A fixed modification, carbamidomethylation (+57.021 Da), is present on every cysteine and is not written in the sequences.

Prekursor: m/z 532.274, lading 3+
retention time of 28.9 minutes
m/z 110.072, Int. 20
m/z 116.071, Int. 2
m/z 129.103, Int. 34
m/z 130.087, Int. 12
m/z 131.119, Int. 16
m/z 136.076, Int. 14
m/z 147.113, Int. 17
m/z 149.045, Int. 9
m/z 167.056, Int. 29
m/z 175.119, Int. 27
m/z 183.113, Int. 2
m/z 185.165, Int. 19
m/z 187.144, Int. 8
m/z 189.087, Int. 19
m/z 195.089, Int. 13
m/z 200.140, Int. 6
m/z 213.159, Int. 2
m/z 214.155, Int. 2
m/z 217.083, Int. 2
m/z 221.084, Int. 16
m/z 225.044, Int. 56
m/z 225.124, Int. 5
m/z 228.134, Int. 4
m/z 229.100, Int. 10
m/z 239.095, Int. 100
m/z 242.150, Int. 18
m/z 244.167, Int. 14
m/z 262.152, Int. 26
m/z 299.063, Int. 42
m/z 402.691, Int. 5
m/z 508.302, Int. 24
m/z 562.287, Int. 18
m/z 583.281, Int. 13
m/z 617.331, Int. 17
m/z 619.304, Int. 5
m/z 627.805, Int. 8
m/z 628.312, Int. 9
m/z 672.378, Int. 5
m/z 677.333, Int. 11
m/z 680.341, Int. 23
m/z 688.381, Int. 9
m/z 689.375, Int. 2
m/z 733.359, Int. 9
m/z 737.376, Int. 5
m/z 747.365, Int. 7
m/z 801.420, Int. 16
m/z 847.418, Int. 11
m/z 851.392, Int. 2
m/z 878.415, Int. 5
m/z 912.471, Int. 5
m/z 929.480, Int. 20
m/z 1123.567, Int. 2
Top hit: LQVMGHQENRPSAK
Confidence in the match: 99%
Modified residues: none
Theoretical neutral mass: 1593.8046 Da
Share of listed intensity explained: 29%
Bond coverage: 7 of 13
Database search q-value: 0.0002
Precursor neutral mass: 1593.800 Da
Interpreted peaks:
mz,ion
110.072,imm. H
129.103,y1-H2O
130.087,y1-NH3
147.113,y1
200.140,y2-H2O
214.155,a2
225.124,b2-NH3
242.150,b2
562.287,y10++
627.805,y11++
628.312,y11++ iso1
672.378,y6
677.333,y12++
680.341,b12-H2O++
801.420,y7
929.480,y8
1123.567,y10

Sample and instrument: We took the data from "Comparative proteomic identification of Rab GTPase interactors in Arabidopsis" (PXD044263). Species of origin: Arabidopsis thaliana. Sample conditions: strain: Col-0; material: roots; treatment: naphthyl acetic acid; dose: 5 µM; time: 3 days after treatment (17 days growth); medium: 0.3x Murashige and Skoog, 1% sucrose, liquid; extract: anti-GFP co-immunoprecipitation of crosslinked microsomes. Peptides were produced with trypsin as the protease. Which instrument? Q Exactive.